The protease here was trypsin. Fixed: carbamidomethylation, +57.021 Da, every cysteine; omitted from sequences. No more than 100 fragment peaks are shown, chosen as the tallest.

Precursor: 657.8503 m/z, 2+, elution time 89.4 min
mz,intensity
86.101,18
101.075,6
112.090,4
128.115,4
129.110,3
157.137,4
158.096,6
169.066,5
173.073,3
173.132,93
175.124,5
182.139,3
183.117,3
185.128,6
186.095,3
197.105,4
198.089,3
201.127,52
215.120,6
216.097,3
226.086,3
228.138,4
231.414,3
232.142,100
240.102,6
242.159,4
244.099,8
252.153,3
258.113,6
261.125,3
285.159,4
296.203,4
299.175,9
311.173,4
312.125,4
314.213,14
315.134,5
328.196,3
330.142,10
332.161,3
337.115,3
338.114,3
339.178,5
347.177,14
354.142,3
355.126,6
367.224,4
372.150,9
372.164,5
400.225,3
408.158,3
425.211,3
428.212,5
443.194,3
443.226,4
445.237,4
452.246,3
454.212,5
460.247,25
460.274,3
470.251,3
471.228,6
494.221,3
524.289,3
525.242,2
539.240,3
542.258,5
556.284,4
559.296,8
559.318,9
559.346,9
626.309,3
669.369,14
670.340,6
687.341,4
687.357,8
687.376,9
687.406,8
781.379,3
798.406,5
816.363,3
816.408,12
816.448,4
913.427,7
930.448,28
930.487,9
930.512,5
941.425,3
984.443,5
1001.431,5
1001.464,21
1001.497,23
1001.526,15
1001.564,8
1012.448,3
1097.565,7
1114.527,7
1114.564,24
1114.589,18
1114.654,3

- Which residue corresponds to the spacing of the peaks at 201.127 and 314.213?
  The residue mass of leucine or isoleucine (L/I) is 113.084, which matches the gap of 113.086.

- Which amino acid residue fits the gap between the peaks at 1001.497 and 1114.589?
  The interval measures 113.092 and matches leucine or isoleucine (L/I), residue mass 113.084.

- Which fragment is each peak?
  232.142 y2 +GR
460.247 y4 +ID
559.318 y5 +V
687.376 y6 +Q
816.408 y7 +E
930.448 y8 +N
1001.497 y9 +A
1114.589 y10 +L
201.127 b2 +TV
314.213 b3 +L
330.142 y3-NH3
443.226 y4-NH3
669.369 y6-H2O
670.340 y6-NH3
798.406 y7-H2O
913.427 y8-NH3
1097.565 y10-NH3
354.142 internal-NEQ-H2O
372.150 internal-NEQ
428.212 internal-LANE

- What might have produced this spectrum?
  TVLANEQVIDGR, probability 99%

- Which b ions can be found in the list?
  b2 and b3.

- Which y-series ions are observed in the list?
  y2, y4, y5, y6, y7, y8, y9 and y10.

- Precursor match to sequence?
  The error is -6.0 ppm, given a calculated m/z of 657.8542.